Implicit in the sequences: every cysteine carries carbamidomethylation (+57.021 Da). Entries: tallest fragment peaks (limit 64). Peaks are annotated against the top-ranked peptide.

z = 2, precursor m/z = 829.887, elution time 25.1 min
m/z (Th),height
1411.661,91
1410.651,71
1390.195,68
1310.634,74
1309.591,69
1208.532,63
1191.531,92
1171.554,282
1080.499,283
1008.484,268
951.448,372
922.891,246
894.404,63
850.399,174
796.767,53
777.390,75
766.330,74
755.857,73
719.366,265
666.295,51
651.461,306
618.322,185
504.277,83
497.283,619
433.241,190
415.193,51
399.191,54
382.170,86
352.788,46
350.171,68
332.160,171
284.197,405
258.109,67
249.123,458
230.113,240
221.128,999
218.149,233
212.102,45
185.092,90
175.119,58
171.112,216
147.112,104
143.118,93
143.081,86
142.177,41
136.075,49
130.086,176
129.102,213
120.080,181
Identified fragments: 147.112: y1 | 218.149: y2 | 433.241: y4 | 504.277: y5 | 618.322: y6 | 719.366: y7 | 850.399: y8 | 951.448: y9 | 1080.499: y10 | 1309.591: y12 | 1410.651: y13 | 249.123: b2 | 350.171: b3 | 129.102: y1-18 | 130.086: y1-17 | 1191.531: y11-17 | 332.160: b3-18 | 1208.532: b11-18 | 221.128: a2 | 212.102: int TQ-18 | 230.113: int TQ | 258.109: int QE | 120.080: immonium F | 1411.661: y13 iso1
Potential peptides:
- TFTTQETMTNANTAK, 99%
Elemental formula: C68H111N19O27S
Share of listed intensity explained: 58%
Neutral mass: 1657.759 Da
Order taken from the database: T1-F2, T4-Q5, N12-T13

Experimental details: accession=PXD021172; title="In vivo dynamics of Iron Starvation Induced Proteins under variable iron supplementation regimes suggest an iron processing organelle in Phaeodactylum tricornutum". The sample was prepared from Phaeodactylum tricornutum. The sample: material: cells. Digestion enzyme: trypsin. Spectrometer: Q Exactive Plus.